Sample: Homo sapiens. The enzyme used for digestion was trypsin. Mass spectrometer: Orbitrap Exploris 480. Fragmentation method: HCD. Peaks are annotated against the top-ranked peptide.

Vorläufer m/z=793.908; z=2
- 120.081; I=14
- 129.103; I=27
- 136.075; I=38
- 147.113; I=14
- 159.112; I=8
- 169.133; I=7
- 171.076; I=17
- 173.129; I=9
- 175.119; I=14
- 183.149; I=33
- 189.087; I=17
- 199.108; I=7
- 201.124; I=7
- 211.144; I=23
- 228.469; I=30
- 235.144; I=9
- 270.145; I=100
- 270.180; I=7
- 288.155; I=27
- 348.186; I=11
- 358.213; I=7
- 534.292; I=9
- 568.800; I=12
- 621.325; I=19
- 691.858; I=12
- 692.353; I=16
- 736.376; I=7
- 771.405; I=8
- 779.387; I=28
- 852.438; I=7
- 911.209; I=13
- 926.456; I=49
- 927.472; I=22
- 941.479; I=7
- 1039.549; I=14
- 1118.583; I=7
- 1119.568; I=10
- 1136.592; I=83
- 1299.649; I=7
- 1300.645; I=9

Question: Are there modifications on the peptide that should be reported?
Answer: No, nothing to report.

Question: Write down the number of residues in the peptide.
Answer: 15 residues long.

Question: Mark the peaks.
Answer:
m/z 270.145: b3-H2O
m/z 1136.592: y11
m/z 926.456: y9
m/z 136.075: imm Y
m/z 183.149: PI-CO internal
m/z 779.387: y8
m/z 129.103: y1-H2O
m/z 288.155: b3
m/z 211.144: PI internal
m/z 621.325: y6
m/z 189.087: b2
m/z 171.076: b2-H2O
m/z 692.353: y7
m/z 1039.549: y10
m/z 147.113: y1
m/z 120.081: imm F
m/z 568.800: y11++
m/z 348.186: y3
m/z 1119.568: y11-NH3
m/z 534.292: y5
m/z 1300.645: y12 isotope
m/z 173.129: TV-CO internal
m/z 201.124: TV internal
m/z 358.213: PIF internal
m/z 1299.649: y12
m/z 1118.583: y11-H2O

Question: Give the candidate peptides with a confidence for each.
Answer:
1. STVYPIFSASSVNSK (confident)